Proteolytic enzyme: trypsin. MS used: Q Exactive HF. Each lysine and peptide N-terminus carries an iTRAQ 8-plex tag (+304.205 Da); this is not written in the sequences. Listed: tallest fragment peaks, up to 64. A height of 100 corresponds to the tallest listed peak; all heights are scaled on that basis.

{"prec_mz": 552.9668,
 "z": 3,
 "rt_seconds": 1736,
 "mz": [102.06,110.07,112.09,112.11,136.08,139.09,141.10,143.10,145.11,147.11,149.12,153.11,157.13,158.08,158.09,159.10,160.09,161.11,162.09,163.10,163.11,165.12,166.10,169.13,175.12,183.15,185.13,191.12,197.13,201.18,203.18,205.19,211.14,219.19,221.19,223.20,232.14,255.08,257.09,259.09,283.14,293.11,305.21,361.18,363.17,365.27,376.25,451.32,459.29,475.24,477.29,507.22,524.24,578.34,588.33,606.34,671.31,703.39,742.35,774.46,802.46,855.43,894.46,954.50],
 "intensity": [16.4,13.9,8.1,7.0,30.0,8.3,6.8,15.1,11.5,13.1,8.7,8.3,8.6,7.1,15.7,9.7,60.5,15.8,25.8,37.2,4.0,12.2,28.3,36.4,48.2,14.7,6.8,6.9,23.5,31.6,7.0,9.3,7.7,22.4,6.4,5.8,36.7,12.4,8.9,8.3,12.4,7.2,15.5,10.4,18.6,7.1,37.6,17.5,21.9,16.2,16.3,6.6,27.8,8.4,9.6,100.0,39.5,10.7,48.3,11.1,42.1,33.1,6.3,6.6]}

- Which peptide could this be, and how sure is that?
    ATEPVIAFYEGR | confident

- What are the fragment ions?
  102.06 is Imm-E | 112.09 is Imm-R-NH3 | 136.08 is Imm-Y | 157.13 is int(IA-CO) | 158.09 is y1-NH3+ | 169.13 is int(PV-CO) | 175.12 is y1+ | 185.13 is int(IA) | 197.13 is int(PV) | 232.14 is y2+ | 293.11 is int(YE) | 305.21 is whole tag | 361.18 is y3+ | 363.17 is y6-NH3++ | 376.25 is b1+ | 459.29 is b2-H2O+ | 477.29 is b2+ | 507.22 is y4-NH3+ | 524.24 is y4+ | 578.34 is a3+ | 588.33 is b3-H2O+ | 606.34 is b3+ | 671.31 is y5+ | 703.39 is b4+ | 742.35 is y6+ | 774.46 is a5+ | 802.46 is b5+ | 855.43 is y7+ | 954.50 is y8+

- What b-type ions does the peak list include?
  b1, b2, b3, b4 and b5.

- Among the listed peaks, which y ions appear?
  y1, y2, y3, y4, y5, y6, y7 and y8.

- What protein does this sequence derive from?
  Adenylate kinase isoenzyme 1 (AK1, A0A3Q1HW42), residues 156 to 167.

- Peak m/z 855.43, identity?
  Ion: y7+. m/z: 855.43. Corresponds to the last 7 residues (IAFYEGR), charge 1+.